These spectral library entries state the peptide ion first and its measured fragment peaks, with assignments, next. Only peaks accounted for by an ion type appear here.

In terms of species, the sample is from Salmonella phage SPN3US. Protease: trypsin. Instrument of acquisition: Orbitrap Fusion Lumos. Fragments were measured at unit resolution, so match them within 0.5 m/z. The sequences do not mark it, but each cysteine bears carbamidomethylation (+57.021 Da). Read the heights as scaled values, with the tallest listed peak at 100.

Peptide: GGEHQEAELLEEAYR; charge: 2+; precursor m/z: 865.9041
110.03|100 [imm H]  175.11|99 [y1]  244.10|33 [b3]
353.17|70 [a4]  381.17|89 [b4]  409.13|41 [y3]
509.26|63 [b5]  538.35|53 [y4]  610.14|21 [a6]
638.29|46 [b6]  667.20|54 [y5]  691.28|21 [b7-H2O]
709.25|36 [b7]  744.29|39 [y12 2+]  780.38|63 [y6]
838.32|33 [b8]  856.70|23 [precursor-H2O 2+]  893.40|42 [y7]
1022.37|32 [y8]  1093.49|98 [y9]  1222.53|87 [y10]
1350.52|32 [y11]
Match confidence: 0.99

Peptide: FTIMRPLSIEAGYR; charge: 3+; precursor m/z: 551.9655
104.19|4 [imm M]  120.14|63 [imm F]  136.17|10 [imm Y]
175.20|12 [y1]  221.20|26 [a2]  231.16|7 [b2-H2O]
249.10|10 [b2]  344.20|4 [b3-H2O]  378.19|3 [y3-NH3]
395.27|9 [y3]  466.24|20 [y4]  581.37|8 [y10 2+]
595.28|15 [y5]  596.33|3 [y5 iso1]  646.92|37 [y11 2+]
703.52|100 [y12 2+]  708.32|4 [y6]  754.07|65 [y13 2+]
795.38|6 [y7]  946.47|5 [b8]  1005.46|17 [y9]
1006.45|4 [y9 iso1]
Match confidence: 0.99

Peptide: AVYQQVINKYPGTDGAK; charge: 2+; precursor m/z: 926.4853
129.09|8 [y1-H2O]  136.08|38 [imm Y]  143.15|12 [a2]
147.08|12 [y1]  171.16|12 [b2]  200.11|6 [y2-H2O]
218.18|5 [y2]  257.15|10 [y3-H2O]  275.16|32 [y3]
334.25|12 [b3]  390.25|10 [y4]  462.15|10 [b4]
474.21|4 [y5-NH3]  491.19|10 [y5]  548.26|8 [y6]
590.25|19 [b5]  627.27|15 [y7-H2O]  645.24|100 [y7]
646.16|11 [y7 iso1]  672.34|7 [b6-NH3]  689.30|12 [b6]
790.25|7 [y8-H2O]  808.37|29 [y8]  841.36|8 [y15 2+]
936.35|12 [y9]  1050.40|18 [y10]  1163.53|18 [y11]
1207.51|7 [b10]  1262.58|6 [y12]
Match confidence: 0.99